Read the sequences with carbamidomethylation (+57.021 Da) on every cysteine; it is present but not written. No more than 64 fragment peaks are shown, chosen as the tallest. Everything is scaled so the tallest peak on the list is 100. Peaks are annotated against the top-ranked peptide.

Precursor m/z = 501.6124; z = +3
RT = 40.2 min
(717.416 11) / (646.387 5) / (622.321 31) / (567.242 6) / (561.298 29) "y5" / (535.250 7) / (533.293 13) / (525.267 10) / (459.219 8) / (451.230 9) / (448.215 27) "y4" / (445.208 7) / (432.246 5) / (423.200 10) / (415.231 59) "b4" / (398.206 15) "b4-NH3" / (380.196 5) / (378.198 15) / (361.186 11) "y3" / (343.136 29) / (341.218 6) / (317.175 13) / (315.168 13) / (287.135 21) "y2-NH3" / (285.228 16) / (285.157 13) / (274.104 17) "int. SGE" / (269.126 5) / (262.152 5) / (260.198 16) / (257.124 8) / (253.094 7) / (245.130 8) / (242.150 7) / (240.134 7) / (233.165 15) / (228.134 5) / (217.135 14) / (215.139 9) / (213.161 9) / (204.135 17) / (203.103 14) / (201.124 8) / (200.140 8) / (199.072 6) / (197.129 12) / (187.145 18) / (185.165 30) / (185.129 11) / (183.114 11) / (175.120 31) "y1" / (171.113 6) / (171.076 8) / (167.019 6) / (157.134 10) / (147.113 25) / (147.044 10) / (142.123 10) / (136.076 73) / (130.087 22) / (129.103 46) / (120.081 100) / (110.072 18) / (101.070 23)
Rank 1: KNTALTEAILSGER, probability 90%
Modifications: none | Chemical formula: C63H111N19O23 | Theoretical neutral mass: 1501.8100 Da | Precursor mass error: +3.6 ppm | Matched intensity: 20% | Protein: Phosphoenolpyruvate synthase (HMPREF9195_01206, A0AA87NR05) | Protein positions: 519-532 | Neutral mass: 1501.815 Da | Order taken from the database: K1-A4, L5-I9, G12-E13
Probably co-isolated: NGIALTGDLK, charge 2, m/z 501.29; its peaks: 147.113 y1, 260.198 y2, 285.157 b3, 432.246 y4, 533.293 y5, 717.416 y7

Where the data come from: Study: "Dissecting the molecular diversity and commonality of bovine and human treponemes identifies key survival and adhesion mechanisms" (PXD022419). The sample: material: cell pellet. The enzyme used for digestion was trypsin. Mass spectrometer used: Q Exactive.